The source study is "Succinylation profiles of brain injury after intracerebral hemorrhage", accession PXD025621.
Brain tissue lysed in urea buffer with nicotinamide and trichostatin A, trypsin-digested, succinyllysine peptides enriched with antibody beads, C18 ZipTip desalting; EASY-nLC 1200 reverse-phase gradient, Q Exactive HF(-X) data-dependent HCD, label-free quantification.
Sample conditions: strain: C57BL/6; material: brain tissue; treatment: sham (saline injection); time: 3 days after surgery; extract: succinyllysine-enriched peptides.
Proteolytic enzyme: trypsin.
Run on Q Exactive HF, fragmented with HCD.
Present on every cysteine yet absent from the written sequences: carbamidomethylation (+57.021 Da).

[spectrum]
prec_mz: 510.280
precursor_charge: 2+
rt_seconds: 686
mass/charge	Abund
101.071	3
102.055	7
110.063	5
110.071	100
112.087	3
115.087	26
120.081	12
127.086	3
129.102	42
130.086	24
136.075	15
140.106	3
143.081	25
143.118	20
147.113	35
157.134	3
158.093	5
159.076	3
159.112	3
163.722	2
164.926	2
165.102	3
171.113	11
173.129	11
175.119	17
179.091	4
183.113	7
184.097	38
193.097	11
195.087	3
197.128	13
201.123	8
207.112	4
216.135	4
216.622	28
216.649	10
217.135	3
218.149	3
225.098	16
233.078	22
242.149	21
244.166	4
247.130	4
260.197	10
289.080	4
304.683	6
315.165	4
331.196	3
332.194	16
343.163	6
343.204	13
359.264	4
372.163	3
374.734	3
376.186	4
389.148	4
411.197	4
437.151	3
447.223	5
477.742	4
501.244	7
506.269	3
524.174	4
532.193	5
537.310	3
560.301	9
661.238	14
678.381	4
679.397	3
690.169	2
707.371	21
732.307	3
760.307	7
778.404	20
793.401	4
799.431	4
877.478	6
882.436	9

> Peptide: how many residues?
Length: 9 residues.

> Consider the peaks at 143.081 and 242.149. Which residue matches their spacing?
Delta = 99.068; match: valine (V) (residue mass 99.068).

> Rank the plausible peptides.
AAVAFK[Succinyl]NAK
Conf.: firm
Other contenders: none

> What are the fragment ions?
147.113 [y1+], 218.149 [y2+], 332.194 [y3+], 560.301 [y4+], 707.371 [y5+], 778.404 [y6+], 877.478 [y7+], 143.081 [b2+], 242.149 [b3+], 129.102 [y1-H2O+], 130.086 [y1-NH3+], 201.123 [y2-NH3+], 315.165 [y3-NH3+], 115.087 [a2+], 447.223 [internal AFK[Succinyl]], 120.081 [Imm-F]
Probable second peptide in the scan: HSFCEVLK (2+), giving 225.098 [b2+], 260.197 [y2+], 359.264 [y3+], 372.163 [b3+], 532.193 [b4+], 661.238 [b5+], 760.307 [b6+], 882.436 [y7+]